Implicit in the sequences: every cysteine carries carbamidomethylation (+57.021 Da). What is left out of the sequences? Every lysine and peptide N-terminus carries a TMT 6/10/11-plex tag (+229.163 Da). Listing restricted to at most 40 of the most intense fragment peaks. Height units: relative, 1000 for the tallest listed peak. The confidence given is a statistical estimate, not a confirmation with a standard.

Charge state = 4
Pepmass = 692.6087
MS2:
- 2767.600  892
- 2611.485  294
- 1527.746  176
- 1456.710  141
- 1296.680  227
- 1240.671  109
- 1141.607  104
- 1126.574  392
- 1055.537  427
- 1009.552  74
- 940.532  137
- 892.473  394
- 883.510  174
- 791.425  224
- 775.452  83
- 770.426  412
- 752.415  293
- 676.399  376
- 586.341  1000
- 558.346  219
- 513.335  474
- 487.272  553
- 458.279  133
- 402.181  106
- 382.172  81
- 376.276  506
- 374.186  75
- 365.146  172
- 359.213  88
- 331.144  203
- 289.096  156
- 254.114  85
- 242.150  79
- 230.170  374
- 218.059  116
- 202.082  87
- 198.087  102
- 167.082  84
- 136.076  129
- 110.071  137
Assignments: {"110.071": "immonium H", "136.076": "immonium Y", "202.082": "internal-SN", "218.059": "internal-CG", "230.170": "whole tag", "242.150": "internal-GLA", "289.096": "internal-ACG", "331.144": "internal-VAC", "359.213": "b1", "376.276": "y1", "402.181": "internal-ACGL", "487.272": "b2", "513.335": "y2", "558.346": "a3", "586.341": "b3", "676.399": "y3", "752.415": "b5-18", "770.426": "b5", "791.425": "y4", "883.510": "b6", "892.473": "y5", "940.532": "b7", "1009.552": "b8-18", "1055.537": "y6", "1126.574": "y7", "1141.607": "b9", "1240.671": "b10", "1296.680": "y9", "1456.710": "y10", "1527.746": "y11"}
Proposed sequence: EQVPSLGSNVACGLAYTDYHK 0.99
Mods: only the fixed ones | Elemental formula: C116[13C]8H193N29[15N]2O38S | Bonds covered: 17 of 20 | Protein's organism: Homo sapiens

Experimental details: Sample from Homo sapiens. Sample details: material: esophageal biopsy; multiplexed: Barrett's esophagus, paired adjacent normal and non-Barrett's control biopsies. Cleavage enzyme: trypsin. Mass spectrometer: Q Exactive HF-X. The peak lists were processed by MaxQuant, which moves fragments of known charge to their 1+ m/z.